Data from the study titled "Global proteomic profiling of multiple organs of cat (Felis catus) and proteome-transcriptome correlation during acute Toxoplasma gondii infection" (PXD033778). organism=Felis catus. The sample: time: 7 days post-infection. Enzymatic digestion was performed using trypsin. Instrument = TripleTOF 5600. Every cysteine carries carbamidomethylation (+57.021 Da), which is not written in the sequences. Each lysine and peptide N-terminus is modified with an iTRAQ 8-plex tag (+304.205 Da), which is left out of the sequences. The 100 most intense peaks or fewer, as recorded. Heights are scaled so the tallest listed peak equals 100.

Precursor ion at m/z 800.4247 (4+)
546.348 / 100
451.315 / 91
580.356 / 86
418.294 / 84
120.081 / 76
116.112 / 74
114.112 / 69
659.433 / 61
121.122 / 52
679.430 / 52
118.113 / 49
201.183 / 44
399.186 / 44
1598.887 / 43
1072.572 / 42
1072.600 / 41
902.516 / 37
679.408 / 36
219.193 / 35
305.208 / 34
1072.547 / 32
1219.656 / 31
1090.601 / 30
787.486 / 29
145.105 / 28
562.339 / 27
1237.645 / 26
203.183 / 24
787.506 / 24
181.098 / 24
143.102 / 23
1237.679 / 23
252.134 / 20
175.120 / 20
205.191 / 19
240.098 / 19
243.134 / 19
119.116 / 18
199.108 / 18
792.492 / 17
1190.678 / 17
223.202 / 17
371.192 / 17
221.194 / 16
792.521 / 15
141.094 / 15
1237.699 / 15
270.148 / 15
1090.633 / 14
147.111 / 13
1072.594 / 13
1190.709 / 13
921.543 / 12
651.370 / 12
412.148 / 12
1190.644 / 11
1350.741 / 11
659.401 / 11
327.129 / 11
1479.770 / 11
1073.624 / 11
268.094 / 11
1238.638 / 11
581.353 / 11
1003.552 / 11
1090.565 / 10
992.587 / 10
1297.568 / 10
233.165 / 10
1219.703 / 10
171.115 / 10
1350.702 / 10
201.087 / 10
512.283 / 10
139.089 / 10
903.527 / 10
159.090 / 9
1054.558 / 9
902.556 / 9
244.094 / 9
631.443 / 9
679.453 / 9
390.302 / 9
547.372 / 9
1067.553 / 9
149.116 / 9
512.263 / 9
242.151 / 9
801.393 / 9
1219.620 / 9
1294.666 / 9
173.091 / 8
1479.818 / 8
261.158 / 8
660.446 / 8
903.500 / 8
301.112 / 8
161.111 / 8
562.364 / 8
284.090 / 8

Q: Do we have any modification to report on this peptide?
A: Modifications to report: none.

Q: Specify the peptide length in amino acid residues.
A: Residues: 24.

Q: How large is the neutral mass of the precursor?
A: That works out to 3197.670 Da: (m/z − 1.00728) × 4.

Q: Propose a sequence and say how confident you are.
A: LQLQDTSFLEQGDASAPTAELVEK
Reliability: 0.99
Could also be: none

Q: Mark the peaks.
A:
114.11 reporter ion
116.11 reporter ion
118.11 reporter ion
119.12 reporter ion
121.12 reporter ion
244.09 internal GDA
301.11 internal QGD
371.19 internal LEQ
390.30 a(1)
399.19 internal PTAE
418.29 b(1)
451.32 y(1)
546.35 b(2)
562.34 y(2)-18
580.36 y(2)
631.44 a(3)
659.43 b(3)
679.43 y(3)
787.51 b(4)
792.52 y(4)
902.52 b(5)
903.53 b(5) isotope
921.54 y(5)
992.59 y(6)
1003.55 b(6)
1072.59 b(7)-18
1090.60 b(7)
1190.68 y(8)
1219.66 b(8)-18
1237.68 b(8)
1350.74 b(9)
1479.82 b(10)

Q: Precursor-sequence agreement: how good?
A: The deviation from the calculated m/z of 800.4302 is -6.9 ppm.

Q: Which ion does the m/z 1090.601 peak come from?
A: The peak at m/z 1090.601 comes from b(7), that is, the first 7 residues (LQLQDTS), charge 1+.

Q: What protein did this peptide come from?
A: Mevalonate kinase (MVK, A0ABI8AH05), residues 62 to 85.

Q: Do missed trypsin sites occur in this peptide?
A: No.